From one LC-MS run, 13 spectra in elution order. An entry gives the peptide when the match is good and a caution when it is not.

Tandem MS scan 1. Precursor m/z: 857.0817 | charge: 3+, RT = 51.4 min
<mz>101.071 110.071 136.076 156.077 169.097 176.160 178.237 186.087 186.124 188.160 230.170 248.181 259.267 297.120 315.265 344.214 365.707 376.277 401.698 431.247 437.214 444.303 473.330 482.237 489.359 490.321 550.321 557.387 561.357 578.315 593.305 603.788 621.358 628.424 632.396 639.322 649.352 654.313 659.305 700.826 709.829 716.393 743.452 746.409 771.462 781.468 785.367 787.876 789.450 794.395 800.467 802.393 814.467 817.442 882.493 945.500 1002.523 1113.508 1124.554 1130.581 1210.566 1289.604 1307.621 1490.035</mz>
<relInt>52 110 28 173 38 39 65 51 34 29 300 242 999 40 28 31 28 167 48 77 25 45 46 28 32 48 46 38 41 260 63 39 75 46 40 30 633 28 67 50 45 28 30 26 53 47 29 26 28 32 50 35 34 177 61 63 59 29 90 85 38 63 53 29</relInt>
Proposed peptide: [TMT6plex]-NSFAPAQGQMPPTQGGMGQQGLH with an M+1 precursor (0.99)
Share of listed intensity explained: 46% | Precursor neutral mass: 2568.223 Da (M+1 peak)
Identified fragments: {"101.071": "imm(Q)", "110.071": "imm(H)", "156.077": "y1", "230.170": "intact tag", "344.214": "b1", "431.247": "b2", "437.214": "y4-NH3", "482.237": "internal PAQGQ", "550.321": "a3", "578.315": "b3", "621.358": "a4", "639.322": "y6", "649.352": "b4", "654.313": "y13^2+", "746.409": "b5", "789.450": "a6", "817.442": "b6", "945.500": "b7", "1002.523": "b8", "1113.508": "y11", "1130.581": "b9", "1210.566": "y12", "1289.604": "y13-H2O", "1307.621": "y13"}

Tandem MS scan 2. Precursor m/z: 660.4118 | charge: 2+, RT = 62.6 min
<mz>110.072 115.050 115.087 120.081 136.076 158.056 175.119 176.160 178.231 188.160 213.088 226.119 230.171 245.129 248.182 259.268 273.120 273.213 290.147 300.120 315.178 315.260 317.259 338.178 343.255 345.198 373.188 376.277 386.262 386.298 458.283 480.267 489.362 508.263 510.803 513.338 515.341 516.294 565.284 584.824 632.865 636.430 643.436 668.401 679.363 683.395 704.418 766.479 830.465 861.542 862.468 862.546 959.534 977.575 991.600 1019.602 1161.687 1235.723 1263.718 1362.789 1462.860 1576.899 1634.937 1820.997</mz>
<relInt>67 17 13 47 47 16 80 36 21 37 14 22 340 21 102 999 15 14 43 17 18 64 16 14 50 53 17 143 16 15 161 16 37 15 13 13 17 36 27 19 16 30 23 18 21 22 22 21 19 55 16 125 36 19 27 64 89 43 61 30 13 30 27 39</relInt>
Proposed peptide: [TMT6plex]-IDPQFIK[TMT6plex] with an M+1 precursor (0.95)
Share of listed intensity explained: 31% | Precursor neutral mass: 1318.809 Da (M+1 peak)
Identified fragments: {"120.081": "imm(F)", "230.171": "intact tag", "315.260": "a1", "343.255": "b1", "376.277": "y1", "458.283": "b2", "489.362": "y2", "636.430": "y3", "683.395": "b4", "830.465": "b5", "861.542": "y5", "862.546": "y5 iso1", "959.534": "y6-NH3"}

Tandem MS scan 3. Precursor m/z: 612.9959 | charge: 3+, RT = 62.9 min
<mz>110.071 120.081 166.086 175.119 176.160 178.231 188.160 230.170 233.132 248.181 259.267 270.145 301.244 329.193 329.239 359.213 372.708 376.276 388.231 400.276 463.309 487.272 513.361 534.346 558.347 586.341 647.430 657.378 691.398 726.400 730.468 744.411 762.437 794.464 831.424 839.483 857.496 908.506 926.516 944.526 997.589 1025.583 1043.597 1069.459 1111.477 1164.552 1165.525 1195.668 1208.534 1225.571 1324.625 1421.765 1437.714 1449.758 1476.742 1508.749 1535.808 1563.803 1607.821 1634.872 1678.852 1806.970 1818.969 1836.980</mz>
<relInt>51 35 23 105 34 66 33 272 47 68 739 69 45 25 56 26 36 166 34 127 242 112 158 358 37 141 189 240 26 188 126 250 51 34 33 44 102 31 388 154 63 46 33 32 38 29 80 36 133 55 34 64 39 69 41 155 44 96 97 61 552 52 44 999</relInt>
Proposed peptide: [TMT6plex]-VAIVPGSGFGSPENVR with a sodium ion in place of a proton (+21.982 Da) (unlocalised) (0.40)
Precursor neutral mass: 1835.966 Da
Identified fragments: {"120.081": "imm(F)", "175.119": "y1", "230.170": "intact tag", "301.244": "a1", "329.239": "b1", "388.231": "y3", "400.276": "b2", "513.361": "b3", "1111.477": "y11-NH3", "1208.534": "y12-NH3", "1324.625": "y13", "1421.765": "a13", "1437.714": "y14", "1449.758": "b13", "1508.749": "y15", "1535.808": "a14", "1563.803": "b14", "1836.980": "p"}

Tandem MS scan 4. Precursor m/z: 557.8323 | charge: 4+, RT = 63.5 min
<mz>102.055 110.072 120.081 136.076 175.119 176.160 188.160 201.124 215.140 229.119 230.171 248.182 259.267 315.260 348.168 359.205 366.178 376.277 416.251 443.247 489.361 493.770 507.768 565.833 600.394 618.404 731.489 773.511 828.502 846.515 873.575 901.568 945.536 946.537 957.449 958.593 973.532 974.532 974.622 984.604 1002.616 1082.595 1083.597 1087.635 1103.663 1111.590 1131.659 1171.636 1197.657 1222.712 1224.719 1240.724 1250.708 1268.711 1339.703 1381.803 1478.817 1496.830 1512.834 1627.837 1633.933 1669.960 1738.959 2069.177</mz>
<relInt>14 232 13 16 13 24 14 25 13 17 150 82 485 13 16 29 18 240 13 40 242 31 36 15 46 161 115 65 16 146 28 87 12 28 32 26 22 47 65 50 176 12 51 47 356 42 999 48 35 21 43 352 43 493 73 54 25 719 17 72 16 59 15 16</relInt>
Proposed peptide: [TMT6plex]-WK[TMT6plex]QTEHLDLELK[TMT6plex] with an M+1 precursor (0.99)
Share of listed intensity explained: 76% | Precursor neutral mass: 2227.300 Da (M+1 peak)
Identified fragments: {"102.055": "imm(E)", "110.072": "imm(H)", "201.124": "internal LD-CO", "229.119": "internal LD", "230.171": "intact tag", "366.178": "internal HLD", "376.277": "y1", "416.251": "b1", "489.361": "y2", "600.394": "y3-H2O", "618.404": "y3", "731.489": "y4", "773.511": "b2", "828.502": "y5-H2O", "846.515": "y5", "873.575": "a3", "901.568": "b3", "974.622": "a4", "984.604": "b4-H2O", "1002.616": "b4", "1103.663": "a5", "1131.659": "b5", "1240.724": "a6", "1250.708": "b6-H2O", "1268.711": "b6", "1381.803": "b7", "1478.817": "b8-H2O", "1496.830": "b8", "1738.959": "b10"}

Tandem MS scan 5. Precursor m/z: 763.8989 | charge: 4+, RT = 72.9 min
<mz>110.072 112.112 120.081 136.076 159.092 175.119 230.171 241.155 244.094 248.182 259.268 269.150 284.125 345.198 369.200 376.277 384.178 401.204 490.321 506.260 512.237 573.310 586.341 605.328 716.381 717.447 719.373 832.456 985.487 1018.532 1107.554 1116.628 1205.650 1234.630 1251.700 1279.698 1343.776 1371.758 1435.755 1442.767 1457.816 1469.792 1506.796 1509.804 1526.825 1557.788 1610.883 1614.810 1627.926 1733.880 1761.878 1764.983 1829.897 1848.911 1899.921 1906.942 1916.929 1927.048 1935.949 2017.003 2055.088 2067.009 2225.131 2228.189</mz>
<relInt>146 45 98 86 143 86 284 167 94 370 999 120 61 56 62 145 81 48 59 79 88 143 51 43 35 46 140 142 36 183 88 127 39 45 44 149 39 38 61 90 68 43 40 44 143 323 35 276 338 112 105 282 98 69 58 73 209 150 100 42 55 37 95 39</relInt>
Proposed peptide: [TMT6plex]-DIN[Deamidated]GK[TMT6plex]EYYDGFSSVWLNVHGHR (0.90)
Precursor error: +13.8 ppm | Share of listed intensity explained: 41% | Precursor neutral mass: 3051.566 Da
Identified fragments: {"110.072": "imm(H)", "120.081": "imm(F)", "136.076": "imm(Y)", "159.092": "imm(W)", "175.119": "y1", "230.171": "intact tag", "345.198": "b1", "369.200": "y3", "506.260": "y4", "573.310": "b3", "605.328": "y5", "719.373": "y6", "832.456": "y7", "1018.532": "y8", "1116.628": "b6", "1251.700": "a7", "1279.698": "b7", "1442.767": "b8", "1557.788": "b9", "1614.810": "b10", "1733.880": "a11", "1761.878": "b11", "1848.911": "b12", "1935.949": "b13", "2017.003": "b14-H2O"}

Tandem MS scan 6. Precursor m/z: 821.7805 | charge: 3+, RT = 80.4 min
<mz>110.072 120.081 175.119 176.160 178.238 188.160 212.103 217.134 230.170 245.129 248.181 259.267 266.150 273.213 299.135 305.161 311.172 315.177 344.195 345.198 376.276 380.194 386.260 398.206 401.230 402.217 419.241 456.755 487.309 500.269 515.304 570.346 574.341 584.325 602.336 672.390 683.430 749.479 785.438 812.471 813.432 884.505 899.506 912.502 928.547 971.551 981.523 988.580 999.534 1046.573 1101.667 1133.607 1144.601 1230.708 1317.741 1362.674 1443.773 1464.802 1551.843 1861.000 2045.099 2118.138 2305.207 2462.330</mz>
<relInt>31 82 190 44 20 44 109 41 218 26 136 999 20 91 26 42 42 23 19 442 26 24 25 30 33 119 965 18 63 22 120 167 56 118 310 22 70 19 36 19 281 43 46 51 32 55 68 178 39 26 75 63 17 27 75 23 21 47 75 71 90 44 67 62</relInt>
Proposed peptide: [TMT6plex]-N[Deamidated]GISPNVSFSELPK[TMT6plex]DPFR (0.99)
Precursor error: -0.6 ppm | Share of listed intensity explained: 68% | Precursor neutral mass: 2462.320 Da
Identified fragments: {"120.081": "imm(F)", "175.119": "y1", "212.103": "internal PN", "217.134": "internal PF-CO", "230.170": "intact tag", "245.129": "internal PF", "299.135": "internal SPN", "305.161": "y2-NH3", "311.172": "internal PNV", "345.198": "b1", "398.206": "internal SPNV", "401.230": "y3-H2O", "402.217": "b2", "419.241": "y3", "487.309": "a3", "515.304": "b3", "570.346": "internal PK[TMT6plex]D", "574.341": "a4", "584.325": "b4-H2O", "602.336": "b4", "683.430": "internal LPK[TMT6plex]D", "785.438": "a6", "813.432": "b6", "884.505": "a7", "912.502": "b7", "971.551": "y6-NH3", "981.523": "b8-H2O", "988.580": "y6", "999.534": "b8", "1101.667": "y7", "1230.708": "y8", "1317.741": "y9", "1362.674": "b11", "1464.802": "y10", "1551.843": "y11", "2045.099": "b15"}

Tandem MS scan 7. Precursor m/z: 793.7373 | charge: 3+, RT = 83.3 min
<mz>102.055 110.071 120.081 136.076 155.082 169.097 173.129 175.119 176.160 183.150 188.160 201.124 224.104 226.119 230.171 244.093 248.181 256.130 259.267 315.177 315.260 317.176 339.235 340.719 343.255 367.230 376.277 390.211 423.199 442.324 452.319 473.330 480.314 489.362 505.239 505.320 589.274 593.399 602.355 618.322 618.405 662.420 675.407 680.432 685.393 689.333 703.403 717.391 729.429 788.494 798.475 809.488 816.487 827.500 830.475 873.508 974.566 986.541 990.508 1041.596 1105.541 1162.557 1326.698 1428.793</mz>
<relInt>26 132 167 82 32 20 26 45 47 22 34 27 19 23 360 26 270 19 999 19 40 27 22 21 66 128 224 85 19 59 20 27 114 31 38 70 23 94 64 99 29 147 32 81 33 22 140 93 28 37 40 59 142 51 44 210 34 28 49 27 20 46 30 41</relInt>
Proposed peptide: [TMT6plex]-HIISFFNEGDC[Carbamidomethyl]LVLN[Deamidated]NTR (0.98)
Precursor error: +0.4 ppm | Share of listed intensity explained: 39% | Precursor neutral mass: 2378.190 Da
Identified fragments: {"102.055": "imm(E)", "110.071": "imm(H)", "120.081": "imm(F)", "175.119": "y1", "230.171": "intact tag", "339.235": "a1", "340.719": "b4^2+", "367.230": "b1", "390.211": "y3", "452.319": "a2", "480.314": "b2", "505.239": "y4", "593.399": "b3", "618.322": "y5", "662.420": "b4-H2O", "680.432": "b4", "717.391": "y6", "809.488": "b5-H2O", "827.500": "b5", "830.475": "y7", "974.566": "b6", "990.508": "y8", "1105.541": "y9", "1162.557": "y10"}

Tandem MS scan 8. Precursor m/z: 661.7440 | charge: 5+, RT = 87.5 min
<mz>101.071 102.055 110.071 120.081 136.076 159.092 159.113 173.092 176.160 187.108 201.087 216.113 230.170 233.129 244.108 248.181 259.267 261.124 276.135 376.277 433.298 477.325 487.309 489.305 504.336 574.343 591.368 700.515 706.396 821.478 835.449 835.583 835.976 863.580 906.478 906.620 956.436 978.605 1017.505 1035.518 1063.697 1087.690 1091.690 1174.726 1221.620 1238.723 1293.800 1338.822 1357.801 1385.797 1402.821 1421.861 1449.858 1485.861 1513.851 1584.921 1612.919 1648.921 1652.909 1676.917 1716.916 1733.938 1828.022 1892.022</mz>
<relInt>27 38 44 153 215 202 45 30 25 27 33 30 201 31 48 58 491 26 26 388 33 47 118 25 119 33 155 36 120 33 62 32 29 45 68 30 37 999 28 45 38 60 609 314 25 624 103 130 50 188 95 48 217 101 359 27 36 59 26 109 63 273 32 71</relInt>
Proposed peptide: [TMT6plex]-K[TMT6plex]LYDLM[Oxidation]FQYGWYSVEAEDSQK[TMT6plex] with an M+1 precursor (0.99)
Share of listed intensity explained: 80% | Precursor neutral mass: 3303.684 Da (M+1 peak)
Identified fragments: {"101.071": "imm(Q)", "102.055": "imm(E)", "120.081": "imm(F)", "136.076": "imm(Y)", "159.092": "imm(W)", "159.113": "internal SV-CO", "173.092": "internal EA-CO", "187.108": "internal SV", "201.087": "internal EA", "216.113": "internal GW-CO", "230.170": "intact tag", "244.108": "internal GW", "276.135": "internal FQ", "376.277": "y1", "487.309": "y2-NH3", "504.336": "y2", "574.343": "y3-NH3", "591.368": "y3", "700.515": "b2", "706.396": "y4", "835.583": "a3", "863.580": "b3", "906.478": "y6", "978.605": "b4", "1017.505": "y7-H2O", "1035.518": "y7", "1063.697": "a5", "1091.690": "b5", "1174.726": "b6-CH4SO", "1221.620": "y9", "1238.723": "b6", "1357.801": "a7", "1385.797": "b7", "1449.858": "b8-CH4SO", "1485.861": "a8", "1513.851": "b8", "1612.919": "b9-CH4SO", "1648.921": "a9", "1676.917": "b9", "1716.916": "b10-NH3", "1733.938": "b10"}

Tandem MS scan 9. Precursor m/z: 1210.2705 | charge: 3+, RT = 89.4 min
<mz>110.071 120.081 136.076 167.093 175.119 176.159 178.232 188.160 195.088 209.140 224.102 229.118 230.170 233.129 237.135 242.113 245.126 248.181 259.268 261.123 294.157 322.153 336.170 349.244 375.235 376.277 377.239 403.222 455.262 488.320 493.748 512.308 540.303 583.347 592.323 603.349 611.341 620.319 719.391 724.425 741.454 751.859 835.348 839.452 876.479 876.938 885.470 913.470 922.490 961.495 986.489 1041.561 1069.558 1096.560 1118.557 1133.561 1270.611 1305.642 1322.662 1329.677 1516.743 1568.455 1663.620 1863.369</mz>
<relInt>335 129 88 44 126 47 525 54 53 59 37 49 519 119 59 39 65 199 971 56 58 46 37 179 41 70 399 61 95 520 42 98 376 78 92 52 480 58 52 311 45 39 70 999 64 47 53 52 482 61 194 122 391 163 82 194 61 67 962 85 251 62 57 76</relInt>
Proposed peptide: [TMT6plex]-FYALDM[Oxidation]FPYPSGAGLHVGHPEGYTATDILSR with an M+1 precursor (0.99)
Share of listed intensity explained: 73% | Precursor neutral mass: 3627.790 Da (M+1 peak)
Identified fragments: {"110.071": "imm(H)", "120.081": "imm(F)", "136.076": "imm(Y)", "167.093": "internal GH-CO", "175.119": "y1", "195.088": "internal GH", "209.140": "internal HV-CO", "224.102": "internal PSG-H2O", "229.118": "internal LD", "230.170": "intact tag", "233.129": "internal PY-CO", "237.135": "internal HV", "242.113": "internal PSG", "245.126": "y2-NH3", "261.123": "internal PY", "294.157": "internal HVG", "349.244": "a1", "375.235": "y3", "377.239": "b1", "488.320": "y4", "512.308": "a2", "540.303": "b2", "583.347": "a3", "603.349": "y5", "611.341": "b3", "724.425": "b4", "839.452": "b5", "876.479": "y8", "876.938": "y16^2+", "922.490": "b6-CH4SO", "986.489": "b6", "1069.558": "b7-CH4SO", "1096.560": "y10", "1133.561": "b7", "1305.642": "y12-NH3", "1322.662": "y12", "1329.677": "b9-CH4SO", "1516.743": "y14"}

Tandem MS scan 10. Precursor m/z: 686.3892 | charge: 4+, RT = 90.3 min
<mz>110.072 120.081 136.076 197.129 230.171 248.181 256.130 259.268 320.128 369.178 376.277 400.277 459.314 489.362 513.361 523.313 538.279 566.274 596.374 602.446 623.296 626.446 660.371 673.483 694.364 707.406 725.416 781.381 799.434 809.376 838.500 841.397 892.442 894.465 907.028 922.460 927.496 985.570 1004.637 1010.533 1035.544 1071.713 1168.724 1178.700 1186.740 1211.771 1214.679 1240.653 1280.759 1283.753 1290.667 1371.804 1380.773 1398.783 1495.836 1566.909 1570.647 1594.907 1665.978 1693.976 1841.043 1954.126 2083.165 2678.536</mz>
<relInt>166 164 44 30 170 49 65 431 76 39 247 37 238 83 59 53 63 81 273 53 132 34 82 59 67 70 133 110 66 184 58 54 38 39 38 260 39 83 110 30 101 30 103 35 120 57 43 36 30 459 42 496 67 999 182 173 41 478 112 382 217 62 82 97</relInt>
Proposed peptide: [TMT6plex]-GLLISAIRDN[Deamidated]DPVVFLEHM[Oxidation]K[TMT6plex] (0.98)
Precursor error: +3.1 ppm | Share of listed intensity explained: 60% | Precursor neutral mass: 2741.528 Da
Identified fragments: {"110.072": "imm(H)", "120.081": "imm(F)", "197.129": "internal PV", "230.171": "intact tag", "376.277": "y1", "400.277": "b2", "459.314": "y2-CH4SO", "513.361": "b3", "523.313": "y2", "596.374": "y3-CH4SO", "626.446": "b4", "660.371": "y3", "725.416": "y4-CH4SO", "838.500": "y5-CH4SO", "985.570": "y6-CH4SO", "1168.724": "b9", "1280.759": "y9-CH4SO", "1283.753": "b10", "1380.773": "b11-H2O", "1398.783": "b11", "1495.836": "b12", "1566.909": "a13", "1594.907": "b13", "1665.978": "a14", "1693.976": "b14", "1841.043": "b15", "1954.126": "b16", "2083.165": "b17"}

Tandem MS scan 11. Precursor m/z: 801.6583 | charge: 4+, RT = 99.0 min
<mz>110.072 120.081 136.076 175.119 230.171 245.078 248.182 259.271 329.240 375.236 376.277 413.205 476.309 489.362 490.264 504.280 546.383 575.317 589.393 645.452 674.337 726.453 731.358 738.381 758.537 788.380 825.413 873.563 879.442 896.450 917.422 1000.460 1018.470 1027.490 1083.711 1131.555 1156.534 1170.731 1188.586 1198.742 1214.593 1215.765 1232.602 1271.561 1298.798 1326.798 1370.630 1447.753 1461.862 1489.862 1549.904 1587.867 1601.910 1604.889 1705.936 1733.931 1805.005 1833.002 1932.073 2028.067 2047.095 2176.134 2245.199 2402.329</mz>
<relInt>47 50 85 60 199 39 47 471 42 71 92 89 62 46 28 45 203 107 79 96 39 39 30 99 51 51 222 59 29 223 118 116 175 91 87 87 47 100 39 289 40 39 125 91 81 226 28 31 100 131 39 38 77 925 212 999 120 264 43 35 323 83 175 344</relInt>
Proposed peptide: [TMT6plex]-VFIHK[TMT6plex]DQYDEVVDEMASYAESLR with an M+1 precursor (0.99)
Share of listed intensity explained: 66% | Precursor neutral mass: 3202.604 Da (M+1 peak)
Identified fragments: {"110.072": "imm(H)", "120.081": "imm(F)", "136.076": "imm(Y)", "175.119": "y1", "230.171": "intact tag", "245.078": "internal DE", "329.240": "b1", "375.236": "y3", "476.309": "b2", "504.280": "y4", "575.317": "y5", "589.393": "b3", "726.453": "b4", "738.381": "y6", "825.413": "y7", "896.450": "y8", "1027.490": "y9", "1083.711": "b5", "1156.534": "y10", "1198.742": "b6", "1271.561": "y11", "1298.798": "a7", "1326.798": "b7", "1370.630": "y12", "1461.862": "a8", "1489.862": "b8", "1587.867": "b9-NH3", "1604.889": "b9", "1705.936": "a10", "1733.931": "b10", "1805.005": "a11", "1833.002": "b11", "1932.073": "b12", "2047.095": "b13", "2176.134": "b14"}

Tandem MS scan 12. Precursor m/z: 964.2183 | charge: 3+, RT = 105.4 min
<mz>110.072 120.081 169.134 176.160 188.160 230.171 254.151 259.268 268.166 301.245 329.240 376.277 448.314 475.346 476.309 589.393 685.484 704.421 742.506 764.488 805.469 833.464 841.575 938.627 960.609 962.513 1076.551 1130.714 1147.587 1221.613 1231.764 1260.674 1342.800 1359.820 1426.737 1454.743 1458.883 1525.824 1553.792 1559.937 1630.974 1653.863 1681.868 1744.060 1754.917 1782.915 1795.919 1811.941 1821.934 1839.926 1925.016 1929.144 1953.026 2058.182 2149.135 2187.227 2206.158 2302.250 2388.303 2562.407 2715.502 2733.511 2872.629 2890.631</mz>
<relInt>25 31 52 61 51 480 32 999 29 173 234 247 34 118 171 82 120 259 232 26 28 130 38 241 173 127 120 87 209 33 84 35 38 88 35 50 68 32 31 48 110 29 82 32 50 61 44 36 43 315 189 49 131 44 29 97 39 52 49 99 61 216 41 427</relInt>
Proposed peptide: no peptide assigned
Precursor neutral mass: 2889.633 Da

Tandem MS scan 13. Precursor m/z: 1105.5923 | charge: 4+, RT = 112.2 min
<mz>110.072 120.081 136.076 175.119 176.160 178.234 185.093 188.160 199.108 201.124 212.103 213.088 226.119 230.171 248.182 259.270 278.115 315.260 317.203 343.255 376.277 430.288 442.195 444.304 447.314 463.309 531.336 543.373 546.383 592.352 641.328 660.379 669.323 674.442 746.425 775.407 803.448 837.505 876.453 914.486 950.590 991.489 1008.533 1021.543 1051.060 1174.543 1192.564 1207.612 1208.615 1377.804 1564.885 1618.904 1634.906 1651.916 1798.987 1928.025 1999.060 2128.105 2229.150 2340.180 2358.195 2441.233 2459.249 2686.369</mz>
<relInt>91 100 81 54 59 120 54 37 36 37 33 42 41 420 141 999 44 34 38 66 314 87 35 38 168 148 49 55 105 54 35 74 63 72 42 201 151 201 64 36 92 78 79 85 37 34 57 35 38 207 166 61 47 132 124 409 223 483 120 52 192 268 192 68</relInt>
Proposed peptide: [TMT6plex]-LTVFESDK[TMT6plex]WSFEAETETVAGIPAGTDNLIYQVAK[TMT6plex] with an M+2 precursor (0.98)
Share of listed intensity explained: 58% | Precursor neutral mass: 4418.340 Da (M+2 peak)
Identified fragments: {"120.081": "imm(F)", "136.076": "imm(Y)", "201.124": "internal TV", "226.119": "internal PAG", "230.171": "intact tag", "315.260": "a1", "343.255": "b1", "376.277": "y1", "430.288": "y2-NH3", "442.195": "internal PAGTD", "444.304": "b2", "447.314": "y2", "543.373": "b3", "546.383": "y3", "674.442": "y4", "837.505": "y5", "950.590": "y6", "1021.543": "b7", "1564.885": "b9", "1618.904": "y13", "1651.916": "b10", "1798.987": "b11", "1928.025": "b12", "1999.060": "b13", "2128.105": "b14", "2229.150": "b15", "2340.180": "b16-H2O", "2358.195": "b16", "2441.233": "b17-H2O", "2459.249": "b17", "2686.369": "b20"}

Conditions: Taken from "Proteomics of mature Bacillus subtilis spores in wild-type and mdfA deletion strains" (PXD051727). Taxonomy: Bacillus subtilis PY79. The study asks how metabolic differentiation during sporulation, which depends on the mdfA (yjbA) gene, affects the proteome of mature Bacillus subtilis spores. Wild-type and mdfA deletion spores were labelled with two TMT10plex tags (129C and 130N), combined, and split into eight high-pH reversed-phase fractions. The sample: strain: PY79; material: mature spores; extract: high pH reversed-phase peptide fraction; fraction: 5. Digested with trypsin. Data acquired on Orbitrap Fusion.